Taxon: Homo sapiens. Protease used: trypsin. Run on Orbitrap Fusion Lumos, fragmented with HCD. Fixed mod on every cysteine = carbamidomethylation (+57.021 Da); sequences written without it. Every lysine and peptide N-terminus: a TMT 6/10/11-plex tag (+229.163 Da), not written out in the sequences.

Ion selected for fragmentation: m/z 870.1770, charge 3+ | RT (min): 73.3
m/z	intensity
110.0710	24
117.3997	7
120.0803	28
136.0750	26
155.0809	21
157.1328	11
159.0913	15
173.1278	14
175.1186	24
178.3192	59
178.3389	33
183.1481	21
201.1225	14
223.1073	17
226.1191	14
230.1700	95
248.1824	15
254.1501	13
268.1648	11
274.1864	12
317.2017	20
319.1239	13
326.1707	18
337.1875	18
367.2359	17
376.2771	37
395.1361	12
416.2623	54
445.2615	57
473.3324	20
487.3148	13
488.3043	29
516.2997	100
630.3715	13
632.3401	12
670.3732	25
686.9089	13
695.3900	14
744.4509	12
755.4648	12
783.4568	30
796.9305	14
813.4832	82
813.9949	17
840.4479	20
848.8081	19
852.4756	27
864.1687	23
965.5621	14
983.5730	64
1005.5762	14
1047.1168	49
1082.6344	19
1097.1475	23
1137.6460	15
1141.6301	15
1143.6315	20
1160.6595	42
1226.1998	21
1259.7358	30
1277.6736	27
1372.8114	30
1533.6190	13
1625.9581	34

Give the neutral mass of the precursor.
It is 2607.509 Da, since (m/z − 1.00728) × 3 gives that value.

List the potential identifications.
SQAPGISLPGVLVGNKTDLAGR
Est. probability: 99%

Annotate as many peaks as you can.
155.0809 is internal PG, 173.1278 is internal IS-CO, 175.1186 is y1, 201.1225 is internal IS, 226.1191 is internal APG, 230.1700 is cleaved tag, 254.1501 is internal PGV, 268.1648 is internal PGI, 317.2017 is b1, 367.2359 is internal LPGV, 416.2623 is y4, 445.2615 is b2, 488.3043 is a3, 516.2997 is b3, 630.3715 is y10^2, 632.3401 is y6, 670.3732 is b5, 686.9089 is y11^2, 755.4648 is a6, 783.4568 is b6, 813.4832 is y14^2, 852.4756 is b7-H2O, 864.1687 is p-H2O^3, 965.5621 is b8-H2O, 983.5730 is b8, 1047.1168 is y19^2, 1082.6344 is y20^2, 1097.1475 is b18^2, 1137.6460 is b10, 1143.6315 is y9-NH3, 1160.6595 is y9, 1259.7358 is y10, 1372.8114 is y11, 1625.9581 is y14

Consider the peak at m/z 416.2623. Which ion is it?
The signal at m/z 416.2623 corresponds to y4, namely the last 4 residues (LAGR), charge 1+.

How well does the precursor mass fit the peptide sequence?
Calculated m/z 870.1777 implies an error of -0.8 ppm.